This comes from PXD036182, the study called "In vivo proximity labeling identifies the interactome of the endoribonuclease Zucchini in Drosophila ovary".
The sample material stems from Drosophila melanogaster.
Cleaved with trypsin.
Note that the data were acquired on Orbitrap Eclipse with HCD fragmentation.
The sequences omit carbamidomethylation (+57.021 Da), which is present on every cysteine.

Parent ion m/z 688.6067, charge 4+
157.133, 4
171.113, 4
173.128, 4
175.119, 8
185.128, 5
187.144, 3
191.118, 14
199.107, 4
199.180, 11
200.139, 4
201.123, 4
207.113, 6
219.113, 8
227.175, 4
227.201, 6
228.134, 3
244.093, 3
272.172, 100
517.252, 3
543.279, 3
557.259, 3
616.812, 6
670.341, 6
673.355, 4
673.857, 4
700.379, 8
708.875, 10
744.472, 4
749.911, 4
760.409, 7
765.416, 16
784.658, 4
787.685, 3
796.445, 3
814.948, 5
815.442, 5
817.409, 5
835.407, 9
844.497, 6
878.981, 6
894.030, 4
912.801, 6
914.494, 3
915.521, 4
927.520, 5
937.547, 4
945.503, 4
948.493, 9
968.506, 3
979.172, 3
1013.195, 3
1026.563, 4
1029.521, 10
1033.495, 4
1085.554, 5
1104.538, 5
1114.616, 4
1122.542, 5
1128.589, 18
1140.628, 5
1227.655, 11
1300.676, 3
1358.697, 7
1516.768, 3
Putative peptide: IIGADAEFFSAMVVDAAQSVKITDPR
Certainty: probable, 90%
Not ruled out: n/a
Modified residues: none | Formula: C122H195N31O39S | Share of listed intensity explained: 42% | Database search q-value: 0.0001 | Source protein: T-complex protein 1 subunit alpha (CCT1, P12613) | Measured neutral mass: 2750.398 Da | Residues the ladder does not order: G3-E7, F9-A11, D15-A16, A17-Q18, S19-D24
Fragment annotation:
157.133, 4 "none"
171.113, 4 "internal-IG"
173.128, 4 "none"
175.119, 8 "y1"
185.128, 5 "none"
187.144, 3 "none"
191.118, 14 "none"
199.107, 4 "none"
199.180, 11 "a2"
200.139, 4 "none"
201.123, 4 "none"
207.113, 6 "none"
219.113, 8 "none"
227.175, 4 "b2"
227.201, 6 "none"
228.134, 3 "none"
244.093, 3 "internal-GAD"
272.172, 100 "y2"
517.252, 3 "none"
543.279, 3 "none"
557.259, 3 "none"
616.812, 6 "none"
670.341, 6 "b7"
673.355, 4 "none"
673.857, 4 "none"
700.379, 8 "y13^2"
708.875, 10 "none"
744.472, 4 "none"
749.911, 4 "y14^2"
760.409, 7 "none"
765.416, 16 "none"
784.658, 4 "none"
787.685, 3 "none"
796.445, 3 "none"
814.948, 5 "none"
815.442, 5 "y15^2"
817.409, 5 "b8"
835.407, 9 "none"
844.497, 6 "none"
878.981, 6 "none"
894.030, 4 "none"
912.801, 6 "none"
914.494, 3 "none"
915.521, 4 "y8"
927.520, 5 "none"
937.547, 4 "none"
945.503, 4 "none"
948.493, 9 "none"
968.506, 3 "none"
979.172, 3 "none"
1013.195, 3 "none"
1026.563, 4 "y9-17"
1029.521, 10 "none"
1033.495, 4 "b10-18"
1085.554, 5 "none"
1104.538, 5 "b11-18"
1114.616, 4 "y10"
1122.542, 5 "b11"
1128.589, 18 "none"
1140.628, 5 "none"
1227.655, 11 "none"
1300.676, 3 "y12"
1358.697, 7 "none"
1516.768, 3 "none"